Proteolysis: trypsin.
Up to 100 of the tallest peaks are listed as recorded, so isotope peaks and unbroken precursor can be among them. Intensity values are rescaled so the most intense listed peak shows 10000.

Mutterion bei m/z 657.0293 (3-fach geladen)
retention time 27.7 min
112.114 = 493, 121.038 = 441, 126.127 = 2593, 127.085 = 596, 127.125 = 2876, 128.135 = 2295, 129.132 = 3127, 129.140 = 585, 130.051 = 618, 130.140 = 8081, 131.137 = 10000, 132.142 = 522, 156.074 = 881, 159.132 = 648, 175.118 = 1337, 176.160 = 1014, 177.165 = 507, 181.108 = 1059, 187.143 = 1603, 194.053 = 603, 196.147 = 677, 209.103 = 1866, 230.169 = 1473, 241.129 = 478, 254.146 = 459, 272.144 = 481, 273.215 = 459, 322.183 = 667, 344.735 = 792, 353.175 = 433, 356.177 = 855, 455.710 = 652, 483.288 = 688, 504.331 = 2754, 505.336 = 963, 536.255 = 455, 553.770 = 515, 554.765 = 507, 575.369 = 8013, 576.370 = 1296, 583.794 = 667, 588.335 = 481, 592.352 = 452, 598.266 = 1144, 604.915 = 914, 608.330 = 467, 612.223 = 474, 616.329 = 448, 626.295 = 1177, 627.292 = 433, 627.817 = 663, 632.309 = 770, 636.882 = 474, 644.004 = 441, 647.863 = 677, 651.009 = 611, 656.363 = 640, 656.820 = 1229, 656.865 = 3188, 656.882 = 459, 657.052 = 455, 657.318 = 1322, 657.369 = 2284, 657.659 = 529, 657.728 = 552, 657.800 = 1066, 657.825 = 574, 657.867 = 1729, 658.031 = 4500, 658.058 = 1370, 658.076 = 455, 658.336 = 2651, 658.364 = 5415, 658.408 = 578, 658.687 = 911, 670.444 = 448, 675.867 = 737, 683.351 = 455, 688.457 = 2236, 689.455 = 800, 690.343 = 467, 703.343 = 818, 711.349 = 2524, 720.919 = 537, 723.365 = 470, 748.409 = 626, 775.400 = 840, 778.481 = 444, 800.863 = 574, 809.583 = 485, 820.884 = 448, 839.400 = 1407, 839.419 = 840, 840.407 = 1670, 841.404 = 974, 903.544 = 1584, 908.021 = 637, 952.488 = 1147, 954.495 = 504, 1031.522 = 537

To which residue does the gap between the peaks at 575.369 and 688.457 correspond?
The separation is 113.088, consistent with leucine or isoleucine (L/I) at residue mass 113.084.

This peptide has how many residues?
Length: 16 residues.

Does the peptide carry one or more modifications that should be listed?
Yes, list oxidation on M4 and a TMT 6/10/11-plex tag on K16.

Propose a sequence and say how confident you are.
AHLM(+15.99)EIQINGGTIAQK(+229.16)
Conf.: confident

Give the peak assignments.
reporter at 126.127; reporter at 127.125; reporter at 128.135; reporter at 129.132; reporter at 129.140; reporter at 130.140; reporter at 131.137; a2 at 181.108; b2 at 209.103; tag ion at 230.169; b3 at 322.183; y4²⁺ at 344.735; b6²⁺ at 356.177; y2 at 504.331; y2 isotope at 505.336; b10-NH3²⁺ at 553.770; y3 at 575.369; y3 isotope at 576.370; b5 at 598.266; b12-H2O²⁺ at 632.309; y4-H2O at 670.444; a6 at 683.351; y4 at 688.457; y4 isotope at 689.455; b6 at 711.349; b7 at 839.400; y7 at 903.544; b8 at 952.488

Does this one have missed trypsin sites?
None.

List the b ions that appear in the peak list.
b2, b3, b5, b6, b7 and b8.

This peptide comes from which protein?
Ribosomal protein L3 (HaLaN_24324, A0A6A0A2R5, Haematococcus lacustris), residues 176 to 191.

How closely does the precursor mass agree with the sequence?
m/z (calc) = 657.0295; error = -0.2 ppm.